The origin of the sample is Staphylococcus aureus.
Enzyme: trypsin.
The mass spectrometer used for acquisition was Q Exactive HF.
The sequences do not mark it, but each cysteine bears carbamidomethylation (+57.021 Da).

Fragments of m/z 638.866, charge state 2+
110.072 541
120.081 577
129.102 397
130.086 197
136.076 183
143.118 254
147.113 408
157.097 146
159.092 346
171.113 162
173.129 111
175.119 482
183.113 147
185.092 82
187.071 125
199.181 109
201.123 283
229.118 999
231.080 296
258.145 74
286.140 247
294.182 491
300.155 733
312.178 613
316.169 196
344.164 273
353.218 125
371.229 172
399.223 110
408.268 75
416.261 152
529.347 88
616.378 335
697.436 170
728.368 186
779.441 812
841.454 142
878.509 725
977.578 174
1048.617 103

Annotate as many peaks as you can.
136.076 imm. Y, 143.118 int AV-28, 171.113 int AV, 175.119 y1, 187.071 int DA, 201.123 a2, 229.118 b2, 258.145 int SLG, 286.140 int DAV, 300.155 b3, 371.229 a4, 399.223 b4, 416.261 y4, 529.347 y5, 616.378 y6, 779.441 y7, 878.509 y8, 977.578 y9, 1048.617 y10

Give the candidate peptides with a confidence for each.
LDAVVYSLGLAR, 0.99

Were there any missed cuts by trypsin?
Count: 0.